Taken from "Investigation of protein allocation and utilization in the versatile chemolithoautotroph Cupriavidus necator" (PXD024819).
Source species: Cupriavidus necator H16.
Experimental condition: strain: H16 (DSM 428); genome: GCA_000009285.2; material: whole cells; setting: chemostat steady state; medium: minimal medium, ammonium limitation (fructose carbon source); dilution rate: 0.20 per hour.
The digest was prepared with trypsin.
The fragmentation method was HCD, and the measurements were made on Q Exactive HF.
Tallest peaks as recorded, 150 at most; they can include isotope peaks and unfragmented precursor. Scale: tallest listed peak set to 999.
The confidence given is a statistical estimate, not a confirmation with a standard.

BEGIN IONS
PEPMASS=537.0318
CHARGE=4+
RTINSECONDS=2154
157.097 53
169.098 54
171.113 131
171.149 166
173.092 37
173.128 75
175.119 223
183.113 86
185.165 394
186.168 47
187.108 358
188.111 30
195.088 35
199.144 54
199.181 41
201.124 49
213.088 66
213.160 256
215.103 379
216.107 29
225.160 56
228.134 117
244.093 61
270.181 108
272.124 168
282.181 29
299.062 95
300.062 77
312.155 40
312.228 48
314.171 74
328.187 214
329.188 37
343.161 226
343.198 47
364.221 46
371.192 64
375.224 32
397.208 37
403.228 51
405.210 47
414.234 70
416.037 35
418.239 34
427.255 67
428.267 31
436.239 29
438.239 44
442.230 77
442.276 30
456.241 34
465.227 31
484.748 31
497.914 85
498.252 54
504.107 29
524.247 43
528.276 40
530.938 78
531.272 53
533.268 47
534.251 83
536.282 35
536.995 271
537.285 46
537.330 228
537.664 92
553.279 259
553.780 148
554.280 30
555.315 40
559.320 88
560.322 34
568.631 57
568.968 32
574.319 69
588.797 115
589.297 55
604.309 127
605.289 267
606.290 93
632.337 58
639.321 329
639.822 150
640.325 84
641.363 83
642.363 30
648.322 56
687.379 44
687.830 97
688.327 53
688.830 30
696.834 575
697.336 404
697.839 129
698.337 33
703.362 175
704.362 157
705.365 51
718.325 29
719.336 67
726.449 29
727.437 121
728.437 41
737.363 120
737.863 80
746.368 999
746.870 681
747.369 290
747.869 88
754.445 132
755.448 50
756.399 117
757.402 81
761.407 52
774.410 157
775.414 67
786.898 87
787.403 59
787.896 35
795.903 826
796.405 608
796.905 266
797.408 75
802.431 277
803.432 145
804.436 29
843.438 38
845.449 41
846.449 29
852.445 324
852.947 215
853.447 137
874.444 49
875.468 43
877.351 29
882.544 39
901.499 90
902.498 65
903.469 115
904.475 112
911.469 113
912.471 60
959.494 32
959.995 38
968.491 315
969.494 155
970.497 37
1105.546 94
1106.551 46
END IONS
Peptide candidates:
- AGVDVIVVDTAHGHSQGVLDR [0.99]
Mods: none
Molecular formula: C91H149N29O31
Precursor mass error: +0.3 ppm
Intensity explained: 71%
From protein: Inosine-5'-monophosphate dehydrogenase (guaB, Q0KA41)
Protein positions: 238-258
Measured neutral mass: 2144.098 Da
Assignments: 157.097: int. GV | 171.149: int. VV-CO | 173.092: int. TA | 175.119: y1 | 185.165: int. VI-CO | 186.168: int. VI-CO iso1 | 187.108: int. VD-CO | 188.111: int. VD-CO iso1 | 195.088: int. HG | 199.144: int. VV | 213.160: int. VI | 215.103: int. VD | 216.107: int. VD iso1 | 228.134: b3 | 272.124: int. GVD | 312.228: int. VIV | 314.171: int. VDV | 328.187: int. DVI | 329.188: int. DVI iso1 | 343.161: b4 | 371.192: int. GVDV | 403.228: y3 | 414.234: a5 | 427.255: int. VDVI | 442.230: b5 | 456.241: y8++ | 484.748: y9++ | 497.914: y14+++ | 498.252: y14+++ iso1 | 530.938: y15+++ | 531.272: y15+++ iso1 | 553.279: y10++ | 553.780: y10++ iso1 | 554.280: y10++ iso2 | 555.315: b6 | 559.320: y5 | 560.322: y5 iso1 | 568.631: y16+++ | 568.968: y16+++ iso1 | 588.797: y11++ | 589.297: y11++ iso1 | 639.321: y12++ | 639.822: y12++ iso1 | 640.325: y12++ iso2 | 687.379: y6 | 687.830: y13-H2O++ | 688.327: y13-H2O++ iso1 | 688.830: y13-H2O++ iso2 | 696.834: y13++ | 697.336: y13++ iso1 | 697.839: y13++ iso2 | 698.337: y13++ iso3 | 737.363: y14-H2O++ | 737.863: y14-H2O++ iso1 | 746.368: y14++ | 746.870: y14++ iso1 | 747.369: y14++ iso2 | 747.869: y14++ iso3 | 756.399: y7-H2O | 757.402: y7-H2O iso1 | 774.410: y7 | 775.414: y7 iso1 | 786.898: y15-H2O++ | 787.403: y15-H2O++ iso1 | 795.903: y15++ | 796.405: y15++ iso1 | 796.905: y15++ iso2 | 797.408: y15++ iso3 | 843.438: y16-H2O++ | 852.445: y16++ | 852.947: y16++ iso1 | 853.447: y16++ iso2 | 911.469: y8 | 912.471: y8 iso1 | 959.494: y18++ | 959.995: y18++ iso1 | 968.491: y9 | 969.494: y9 iso1 | 970.497: y9 iso2 | 1105.546: y10 | 1106.551: y10 iso1
Likely co-fragmented peptide: GLVVEAQLDK (2+, m/z 536.31): 171.113: b2 | 270.181: b3 | 375.224: y3 | 574.319: y5 | 703.362: y6 | 802.431: y7 | 901.499: y8